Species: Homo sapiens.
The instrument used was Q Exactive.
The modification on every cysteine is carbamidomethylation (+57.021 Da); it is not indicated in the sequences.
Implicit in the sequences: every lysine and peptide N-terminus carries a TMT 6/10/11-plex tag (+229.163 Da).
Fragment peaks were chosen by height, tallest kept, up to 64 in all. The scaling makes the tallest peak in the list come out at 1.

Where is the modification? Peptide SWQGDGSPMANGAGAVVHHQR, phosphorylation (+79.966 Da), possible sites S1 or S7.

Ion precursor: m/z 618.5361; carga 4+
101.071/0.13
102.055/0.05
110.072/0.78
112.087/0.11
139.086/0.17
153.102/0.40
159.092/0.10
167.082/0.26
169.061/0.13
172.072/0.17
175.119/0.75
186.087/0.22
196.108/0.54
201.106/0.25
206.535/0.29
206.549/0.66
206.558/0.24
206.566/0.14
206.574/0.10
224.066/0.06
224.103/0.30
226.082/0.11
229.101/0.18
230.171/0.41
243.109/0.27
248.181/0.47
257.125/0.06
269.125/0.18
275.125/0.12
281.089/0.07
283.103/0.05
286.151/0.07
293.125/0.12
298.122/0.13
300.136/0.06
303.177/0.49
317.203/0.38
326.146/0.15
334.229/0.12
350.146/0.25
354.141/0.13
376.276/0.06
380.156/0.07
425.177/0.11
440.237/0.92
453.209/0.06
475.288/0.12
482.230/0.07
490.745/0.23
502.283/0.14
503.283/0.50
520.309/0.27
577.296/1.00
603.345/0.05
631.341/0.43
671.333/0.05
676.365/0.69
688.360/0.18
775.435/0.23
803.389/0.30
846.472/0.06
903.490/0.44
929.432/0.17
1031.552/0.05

With the modification on S7 there is a fit to b1 at 317.203, b2 at 503.283 and b3 at 631.341; with it on S1 there is not. The answer is S7, corresponding to SWQGDGS[+79.9663]PMANGAGAVVHHQR.

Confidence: secure, 99%
Peak identities: y1 (175.119) | y2 (303.177) | y3 (440.237) | y4 (577.296) | y5 (676.365) | y6 (775.435) | y7 (846.472) | y8 (903.490) | y10 (1031.552) | b1 (317.203) | b2 (503.283) | b3 (631.341) | b4 (688.360) | b5 (803.389) | y2-NH3 (286.151) | b4-NH3 (671.333) | b7-H3PO4 (929.432) | a2 (475.288) | a3 (603.345) | int NG (172.072) | int QG (186.087) | int PM-CO (201.106) | int PM (229.101) | int ANG (243.109) | int GAGA (257.125) | int HH (275.125) | int PMA (300.136) | immonium Q (101.071) | immonium H (110.072) | immonium R-NH3 (112.087) | immonium W (159.092) | whole tag (230.171)